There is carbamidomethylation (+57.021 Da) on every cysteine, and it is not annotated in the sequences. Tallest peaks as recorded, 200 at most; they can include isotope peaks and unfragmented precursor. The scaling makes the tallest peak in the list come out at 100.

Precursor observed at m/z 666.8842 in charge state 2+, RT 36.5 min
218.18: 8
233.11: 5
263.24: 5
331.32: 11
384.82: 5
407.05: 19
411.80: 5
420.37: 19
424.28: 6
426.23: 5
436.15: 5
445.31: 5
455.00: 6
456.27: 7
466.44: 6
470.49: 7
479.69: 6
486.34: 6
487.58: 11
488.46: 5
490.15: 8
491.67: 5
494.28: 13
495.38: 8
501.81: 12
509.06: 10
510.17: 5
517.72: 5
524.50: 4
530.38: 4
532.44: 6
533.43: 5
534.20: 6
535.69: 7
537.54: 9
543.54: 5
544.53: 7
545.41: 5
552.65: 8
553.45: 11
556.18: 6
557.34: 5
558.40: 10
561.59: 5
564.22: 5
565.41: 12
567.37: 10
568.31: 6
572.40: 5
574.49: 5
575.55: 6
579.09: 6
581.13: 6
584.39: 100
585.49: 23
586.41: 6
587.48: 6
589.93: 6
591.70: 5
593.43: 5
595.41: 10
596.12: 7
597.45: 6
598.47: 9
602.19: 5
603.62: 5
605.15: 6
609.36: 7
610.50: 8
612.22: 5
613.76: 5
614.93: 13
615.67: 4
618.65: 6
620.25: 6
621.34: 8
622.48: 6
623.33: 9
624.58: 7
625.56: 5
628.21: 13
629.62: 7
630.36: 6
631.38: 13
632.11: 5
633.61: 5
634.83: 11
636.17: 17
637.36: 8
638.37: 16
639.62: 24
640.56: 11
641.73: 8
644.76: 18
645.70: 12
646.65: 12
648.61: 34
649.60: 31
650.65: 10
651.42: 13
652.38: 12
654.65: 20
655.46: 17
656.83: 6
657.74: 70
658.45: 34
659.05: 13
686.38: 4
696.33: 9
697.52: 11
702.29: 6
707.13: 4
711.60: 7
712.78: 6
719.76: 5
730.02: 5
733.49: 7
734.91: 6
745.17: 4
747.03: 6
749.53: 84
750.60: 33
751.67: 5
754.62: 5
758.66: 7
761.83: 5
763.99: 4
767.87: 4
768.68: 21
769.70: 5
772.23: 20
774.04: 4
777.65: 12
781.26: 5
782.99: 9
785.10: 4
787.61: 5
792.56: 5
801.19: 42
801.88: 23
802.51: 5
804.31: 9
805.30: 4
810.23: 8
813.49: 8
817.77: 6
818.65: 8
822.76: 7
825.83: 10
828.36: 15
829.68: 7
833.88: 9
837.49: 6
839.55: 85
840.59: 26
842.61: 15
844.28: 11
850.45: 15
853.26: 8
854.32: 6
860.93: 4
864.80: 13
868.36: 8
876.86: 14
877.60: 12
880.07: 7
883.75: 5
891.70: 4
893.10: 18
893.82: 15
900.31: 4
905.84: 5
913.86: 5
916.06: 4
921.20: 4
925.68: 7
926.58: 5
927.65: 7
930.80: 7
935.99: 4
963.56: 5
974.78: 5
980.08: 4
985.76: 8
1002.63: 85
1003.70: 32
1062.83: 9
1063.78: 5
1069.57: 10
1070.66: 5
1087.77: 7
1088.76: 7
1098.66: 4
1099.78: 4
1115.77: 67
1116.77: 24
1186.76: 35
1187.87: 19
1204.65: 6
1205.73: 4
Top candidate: NRVVDLAAYIAK
Estimated confidence: 0.99
Modifications: none | Formula: C60H101N17O17 | Error: -1.7 ppm | Share of listed intensity explained: 34% | Backbone bonds with an ion: 8 of 11 | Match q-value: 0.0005 | Source protein: Glyceraldehyde-3-phosphate dehydrogenase 1 (gapA, P09124) | Protein's organism: Bacillus subtilis | Cleavage: one end was not made by the enzyme | Order not fixed by the main ion series: N1-R2, V3-D5
Interpreted peaks: y2 (218.18), y3 (331.32), y4 (494.28), y5 (565.41), y7 (749.53), y10 (1062.83), b5 (584.39), b6 (697.52), b8 (839.55), b9 (1002.63), b10 (1115.77), b11 (1186.76), b5-NH3 (567.37), b10-NH3 (1098.66), p-H2O²⁺ (657.74), b5 M+1 (585.49), y7 M+1 (750.60), b8 M+1 (840.59), b9 M+1 (1003.70), y10 M+1 (1063.78), b10 M+1 (1116.77), b11 M+1 (1187.87)

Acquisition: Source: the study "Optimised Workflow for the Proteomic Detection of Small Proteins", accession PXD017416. The material is from Bacillus subtilis subsp. subtilis str. 168. Conditions of this sample: strain: 168 trp+; material: cells (intracellular proteins); extract: Lys-C digest; method: LTQ Orbitrap Elite, CID. The experiment used CID for fragmentation. Expect fragment mass errors of up to 0.5 m/z.